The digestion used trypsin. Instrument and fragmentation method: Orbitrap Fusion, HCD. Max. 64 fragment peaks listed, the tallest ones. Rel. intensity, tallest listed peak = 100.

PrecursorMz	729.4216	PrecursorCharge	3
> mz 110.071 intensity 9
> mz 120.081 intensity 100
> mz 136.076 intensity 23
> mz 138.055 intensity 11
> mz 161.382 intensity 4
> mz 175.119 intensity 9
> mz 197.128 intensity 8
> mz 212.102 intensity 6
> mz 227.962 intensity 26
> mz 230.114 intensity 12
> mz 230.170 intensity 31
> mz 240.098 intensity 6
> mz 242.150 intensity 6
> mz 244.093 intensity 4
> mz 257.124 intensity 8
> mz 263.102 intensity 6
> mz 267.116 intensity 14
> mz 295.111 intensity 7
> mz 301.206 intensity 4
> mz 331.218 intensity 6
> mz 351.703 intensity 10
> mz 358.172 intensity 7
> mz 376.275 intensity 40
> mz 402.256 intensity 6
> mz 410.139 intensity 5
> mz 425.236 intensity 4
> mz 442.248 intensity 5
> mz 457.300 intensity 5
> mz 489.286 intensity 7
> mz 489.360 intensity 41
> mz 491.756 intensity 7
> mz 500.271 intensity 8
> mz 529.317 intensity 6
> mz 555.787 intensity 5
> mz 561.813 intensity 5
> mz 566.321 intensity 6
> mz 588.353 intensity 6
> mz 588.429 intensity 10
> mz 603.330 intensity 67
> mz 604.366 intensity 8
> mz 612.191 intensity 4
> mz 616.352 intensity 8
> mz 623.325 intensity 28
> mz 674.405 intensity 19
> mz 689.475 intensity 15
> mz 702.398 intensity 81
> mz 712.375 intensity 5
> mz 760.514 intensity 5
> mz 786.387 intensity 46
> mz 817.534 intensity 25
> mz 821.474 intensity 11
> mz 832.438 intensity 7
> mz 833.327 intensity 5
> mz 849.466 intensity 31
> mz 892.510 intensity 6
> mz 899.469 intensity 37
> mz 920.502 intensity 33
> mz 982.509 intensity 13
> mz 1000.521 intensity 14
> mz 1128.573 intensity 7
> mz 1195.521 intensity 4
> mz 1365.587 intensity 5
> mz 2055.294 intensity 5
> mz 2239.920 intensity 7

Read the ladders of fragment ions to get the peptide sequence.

The precursor ion at m/z 729.4216 carries charge 3+, so its neutral mass is 2185.243 Da.

The y ladder begins at 19.018 (water plus a proton) and is read from the C-terminus:
y1 376.275: +357.257 = K(+229.16)
y2 489.360: +113.085 = L/I
y3 588.429: +99.069 = V
y4 689.475: +101.046 = T
y5 760.514: +71.039 = A
y6 817.534: +57.020 = G
Difference between MH+ and the last y ion: 1368.72 = an open gap

From a start of one proton (1.007), the b ions read from the N-terminal end:
b1 331.218: +330.211 = T with the terminal +229.16
b3 623.325: +292.107 = possibly E + Y
b4 786.387: +163.062 = Y
b5 899.469: +113.082 = L/I
b6 1000.521: +101.052 = T
b7 1128.573: +128.052 = Q

b 1128.573 plus y 817.534 differs from the neutral mass plus two protons by 241.15 = possibly L/I + Q

So far the sequence reads [TMT6plex]-T[292.107 Da]YLTQ[241.15 Da]GATVLK[TMT6plex], with masses in place of the unread parts. L = Leu or Ile.

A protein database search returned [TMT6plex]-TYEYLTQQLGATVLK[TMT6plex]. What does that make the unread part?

YE accounts for the 292.107 gap (calc. 292.106).
QL accounts for the 241.15 gap (calc. 241.143).
Whole peptide: calculated 2185.240 Da, measured 2185.243.

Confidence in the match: 99%
Interpreted peaks:
imm Y	136.08
internal GAT-H2O	212.10
internal GAT	230.11
cleaved tag	230.17
internal LGA	242.15
b1	331.22
internal TQQ	358.17
y1	376.28
y7-NH3²⁺	457.30
y2	489.36
y3	588.43
b3	623.33
y4	689.48
y5	760.51
b4	786.39
y6	817.53
b5	899.47
b6-H2O	982.51
b6	1000.52
b7	1128.57